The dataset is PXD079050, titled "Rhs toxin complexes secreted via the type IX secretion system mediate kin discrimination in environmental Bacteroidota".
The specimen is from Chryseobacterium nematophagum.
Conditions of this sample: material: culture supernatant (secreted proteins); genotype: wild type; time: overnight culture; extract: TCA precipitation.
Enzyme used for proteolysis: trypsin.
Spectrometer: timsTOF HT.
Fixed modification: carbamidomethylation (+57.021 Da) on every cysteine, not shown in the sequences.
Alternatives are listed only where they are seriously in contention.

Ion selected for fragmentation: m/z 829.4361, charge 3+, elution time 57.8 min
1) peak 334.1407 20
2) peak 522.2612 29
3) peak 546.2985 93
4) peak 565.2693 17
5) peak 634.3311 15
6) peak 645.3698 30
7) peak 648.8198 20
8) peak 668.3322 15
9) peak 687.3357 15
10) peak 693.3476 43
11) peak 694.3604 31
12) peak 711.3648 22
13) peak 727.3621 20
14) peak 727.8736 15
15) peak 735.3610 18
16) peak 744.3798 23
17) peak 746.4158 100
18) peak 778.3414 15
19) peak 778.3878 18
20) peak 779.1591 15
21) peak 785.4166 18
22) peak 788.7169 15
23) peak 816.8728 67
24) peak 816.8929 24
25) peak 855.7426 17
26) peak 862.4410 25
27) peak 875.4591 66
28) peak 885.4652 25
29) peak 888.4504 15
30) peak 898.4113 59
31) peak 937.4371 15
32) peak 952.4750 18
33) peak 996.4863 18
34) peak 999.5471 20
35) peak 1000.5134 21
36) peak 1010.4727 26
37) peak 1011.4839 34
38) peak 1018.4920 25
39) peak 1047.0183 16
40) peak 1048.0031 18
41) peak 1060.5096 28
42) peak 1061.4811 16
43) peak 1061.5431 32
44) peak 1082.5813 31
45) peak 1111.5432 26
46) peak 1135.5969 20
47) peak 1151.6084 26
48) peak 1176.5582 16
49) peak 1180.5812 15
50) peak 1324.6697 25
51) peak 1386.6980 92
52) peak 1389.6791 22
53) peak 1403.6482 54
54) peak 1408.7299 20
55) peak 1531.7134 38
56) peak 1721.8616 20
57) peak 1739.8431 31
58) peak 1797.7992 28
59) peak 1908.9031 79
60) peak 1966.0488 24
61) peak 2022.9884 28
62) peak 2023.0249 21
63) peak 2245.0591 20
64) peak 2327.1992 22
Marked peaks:
mz,ion
546.2985,y5
645.3698,y6 +V
746.4158,y7 +T
875.4591,y8 +E
1061.5431,y9 +W
1176.5582,y10 +D
1386.6980,y12 +PL
744.3798,y13++ +T
785.4166,b8
999.5471,b10 +LT
522.2612,y9-H2O++
1082.5813,b11-H2O
1408.7299,b14-NH3
Best candidate: LSSVLNGNLTTPLDWETVSNVAR (90%)
Modifications: none; Molecular formula: C108H176N30O37; Precursor error: +2.1 ppm; Protein: T9SS C-terminal target domain-containing protein (D1632_17435, A0A3M7L7U5); Location: 490-512; Species: Chryseobacterium nematophagum; Measured neutral mass: 2485.286 Da; Order not fixed by the main ion series: L1-N8, L9-T10, P12-L13, S19-R23